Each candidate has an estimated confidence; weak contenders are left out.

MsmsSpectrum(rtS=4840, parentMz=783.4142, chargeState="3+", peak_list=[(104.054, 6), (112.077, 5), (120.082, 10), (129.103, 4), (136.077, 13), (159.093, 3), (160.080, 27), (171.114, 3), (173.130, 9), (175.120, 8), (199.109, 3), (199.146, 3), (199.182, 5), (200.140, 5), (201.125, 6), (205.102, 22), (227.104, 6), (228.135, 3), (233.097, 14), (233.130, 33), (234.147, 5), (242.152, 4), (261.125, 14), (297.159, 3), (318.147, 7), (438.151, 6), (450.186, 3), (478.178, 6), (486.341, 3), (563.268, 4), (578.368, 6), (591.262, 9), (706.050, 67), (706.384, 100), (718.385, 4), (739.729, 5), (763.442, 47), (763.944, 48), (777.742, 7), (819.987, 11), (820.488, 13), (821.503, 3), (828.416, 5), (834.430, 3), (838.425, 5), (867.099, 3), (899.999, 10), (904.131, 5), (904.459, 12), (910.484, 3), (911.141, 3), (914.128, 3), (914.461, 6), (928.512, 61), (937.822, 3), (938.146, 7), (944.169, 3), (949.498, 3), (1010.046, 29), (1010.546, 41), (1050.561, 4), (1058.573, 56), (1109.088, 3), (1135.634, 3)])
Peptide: MTPYGC[Carbamidomethyl]LPTGDRTGLIEVVLR, 99%
Modified residues: carbamidomethylation on C6
Theoretical neutral mass: 2347.2028 Da
Mass error: +7.6 ppm
Matched intensity: 71%
Backbone bonds with an ion: 10 of 20
Source protein: Phosphatidylinositol 4,5-bisphosphate 3-kinase catalytic subunit delta isoform (PIK3CD, O00329)
Position in protein: 810-830
Assignments: 104.05 -> imm(M); 136.08 -> imm(Y); 175.12 -> y1; 205.10 -> a2; 233.10 -> b2; 318.15 -> int PYG; 478.18 -> int PYGC[Carbamidomethyl]; 486.34 -> y4; 578.37 -> y10²⁺; 591.26 -> int PYGC[Carbamidomethyl]L; 706.05 -> y19³⁺; 706.38 -> y19³⁺ 13C; 739.73 -> y20³⁺; 763.44 -> y14²⁺; 763.94 -> y14²⁺ 13C; 777.74 -> prec-NH3³⁺; 819.99 -> y15²⁺; 820.49 -> y15²⁺ 13C; 900.00 -> y16²⁺; 928.51 -> y17²⁺; 1010.05 -> y18²⁺; 1010.55 -> y18²⁺ 13C; 1058.57 -> y19²⁺; 1109.09 -> y20²⁺

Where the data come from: The analysed material came from Homo sapiens. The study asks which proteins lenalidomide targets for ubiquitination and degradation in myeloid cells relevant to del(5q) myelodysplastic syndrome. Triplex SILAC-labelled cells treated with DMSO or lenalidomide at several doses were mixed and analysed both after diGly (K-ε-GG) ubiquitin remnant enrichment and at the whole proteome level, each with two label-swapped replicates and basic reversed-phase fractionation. Enzymatic digestion was performed using trypsin. For these spectra the fragmentation method was HCD.